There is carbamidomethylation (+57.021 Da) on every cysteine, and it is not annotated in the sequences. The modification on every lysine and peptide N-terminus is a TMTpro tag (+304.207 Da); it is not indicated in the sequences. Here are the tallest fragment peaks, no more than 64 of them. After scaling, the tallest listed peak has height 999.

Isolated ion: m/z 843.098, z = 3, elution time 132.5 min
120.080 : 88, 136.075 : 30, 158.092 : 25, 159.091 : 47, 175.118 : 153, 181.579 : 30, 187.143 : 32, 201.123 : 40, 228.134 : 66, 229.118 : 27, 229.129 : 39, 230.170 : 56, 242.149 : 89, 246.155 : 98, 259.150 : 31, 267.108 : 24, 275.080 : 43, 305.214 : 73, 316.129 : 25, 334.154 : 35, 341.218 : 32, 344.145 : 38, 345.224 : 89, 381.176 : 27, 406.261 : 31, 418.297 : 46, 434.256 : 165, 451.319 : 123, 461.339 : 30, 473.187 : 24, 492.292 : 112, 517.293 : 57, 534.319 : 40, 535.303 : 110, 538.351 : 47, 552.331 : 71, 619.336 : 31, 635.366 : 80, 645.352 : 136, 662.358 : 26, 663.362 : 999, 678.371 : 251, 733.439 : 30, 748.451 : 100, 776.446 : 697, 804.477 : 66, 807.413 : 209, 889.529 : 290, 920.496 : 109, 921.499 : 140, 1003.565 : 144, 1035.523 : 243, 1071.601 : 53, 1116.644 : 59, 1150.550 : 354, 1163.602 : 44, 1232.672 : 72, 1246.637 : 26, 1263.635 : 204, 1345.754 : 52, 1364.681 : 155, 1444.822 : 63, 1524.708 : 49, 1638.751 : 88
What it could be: {"ETQILNCTLDDIEWFVAR": "99%"}
PTMs: only the fixed ones | Chemical formula: C106[13C]7H176N26[15N]2O35S | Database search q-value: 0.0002 | Source protein: Epidermal growth factor receptor kinase substrate 8-like protein 2 (Eps8l2, Q99K30) | Protein positions: 258-275 | Residues the ladder does not order: none
Ions assigned: 175.118 (y1), 246.155 (y2), 345.224 (y3), 492.292 (y4), 678.371 (y5), 807.413 (y6), 920.496 (y7), 1035.523 (y8), 1150.550 (y9), 1263.635 (y10), 1364.681 (y11), 1524.708 (y12), 1638.751 (y13), 434.256 (b1), 535.303 (b2), 663.362 (b3), 776.446 (b4), 889.529 (b5), 1003.565 (b6), 1163.602 (b7), 158.092 (y1-17), 229.129 (y2-17), 517.293 (b2-18), 645.352 (b3-18), 1246.637 (b8-18), 406.261 (a1), 635.366 (a3), 748.451 (a4), 201.123 (internal LD-28), 228.134 (internal LN), 229.118 (internal LD), 242.149 (internal QI), 275.080 (internal NC), 316.129 (internal EW), 334.154 (internal WF), 341.218 (internal ILN), 344.145 (internal LDD), 473.187 (internal DDIE), 120.080 (immonium F), 159.091 (immonium W), 305.214 (intact tag)

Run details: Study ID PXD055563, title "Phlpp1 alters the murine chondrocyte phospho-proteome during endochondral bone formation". This sample is of Mus musculus origin. Sample conditions: material: chondrocytes; extract: total protein (unenriched); fraction: 01. Proteins were proteolysed with trypsin. Instrument of acquisition: Orbitrap Fusion Lumos.